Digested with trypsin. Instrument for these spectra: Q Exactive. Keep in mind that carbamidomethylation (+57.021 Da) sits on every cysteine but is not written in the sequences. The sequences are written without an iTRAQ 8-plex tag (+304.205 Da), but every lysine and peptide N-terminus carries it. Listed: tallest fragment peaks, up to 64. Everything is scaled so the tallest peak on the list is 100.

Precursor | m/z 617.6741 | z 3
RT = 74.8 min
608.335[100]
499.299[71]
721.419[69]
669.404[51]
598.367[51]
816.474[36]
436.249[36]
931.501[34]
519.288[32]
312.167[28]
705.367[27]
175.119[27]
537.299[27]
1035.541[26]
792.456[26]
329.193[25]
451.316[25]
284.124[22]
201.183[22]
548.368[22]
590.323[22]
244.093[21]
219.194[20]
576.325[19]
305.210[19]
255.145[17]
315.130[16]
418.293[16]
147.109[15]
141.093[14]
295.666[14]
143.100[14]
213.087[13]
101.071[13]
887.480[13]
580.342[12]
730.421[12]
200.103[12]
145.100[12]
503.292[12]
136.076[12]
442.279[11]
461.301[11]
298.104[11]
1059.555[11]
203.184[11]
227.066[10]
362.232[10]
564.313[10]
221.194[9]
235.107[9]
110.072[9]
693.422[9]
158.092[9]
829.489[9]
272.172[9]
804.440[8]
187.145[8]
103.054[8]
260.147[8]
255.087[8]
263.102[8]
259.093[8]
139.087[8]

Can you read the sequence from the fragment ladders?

In neutral form, the 3+ precursor at m/z 617.6741 has a mass of 1850.000 Da.

y ions in order from the C-terminus, measured from water plus a proton (19.018):
y1 175.119: +156.101 = R
y2 272.172: +97.053 = P
y3 329.193: +57.021 = G
y4 442.279: +113.086 = L/I
y5 499.299: +57.020 = G
y6 598.367: +99.068 = V
y7 669.404: +71.037 = A
y8 816.474: +147.070 = F
y9 931.501: +115.027 = D
y10 1059.555: +128.054 = Q
Whole peptide (MH+) minus the last y ion: 791.45 = a stretch of undetermined residues

b series, read from the N-terminus, beginning at a proton (1.007):
b1 436.249: +435.242 = M with the terminal +304.21
b2 537.299: +101.050 = T
b3 608.335: +71.036 = A
b4 721.419: +113.084 = L/I
b5 792.456: +71.037 = A
b7 1035.541: +243.085 = a gap consistent with D + Q, or E + N, or G + W

Peptide matched to the spectrum: MTALAQDFAVGLGPR, computed mass 1850.003 Da. Note that the steps do not separate L from I.

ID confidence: high
Ions assigned: 175.119 -> y1+ | 272.172 -> y2+ | 329.193 -> y3+ | 442.279 -> y4+ | 499.299 -> y5+ | 598.367 -> y6+ | 669.404 -> y7+ | 816.474 -> y8+ | 931.501 -> y9+ | 1059.555 -> y10+ | 436.249 -> b1+ | 537.299 -> b2+ | 608.335 -> b3+ | 721.419 -> b4+ | 792.456 -> b5+ | 1035.541 -> b7+ | 158.092 -> y1-NH3+ | 255.145 -> y2-NH3+ | 312.167 -> y3-NH3+ | 519.288 -> b2-H2O+ | 590.323 -> b3-H2O+ | 580.342 -> a3+ | 693.422 -> a4+ | 200.103 -> internal AQ | 235.107 -> internal DF-CO | 244.093 -> internal QD | 263.102 -> internal DF | 315.130 -> internal AQD | 101.071 -> imm(Q)
Probable second peptide in the scan: GVDEVTIVNILTNR [z=3] - 461.301 -> b2+ | 503.292 -> y4+ | 705.367 -> b4+ | 730.421 -> y6+ | 804.440 -> b5+ | 829.489 -> y7+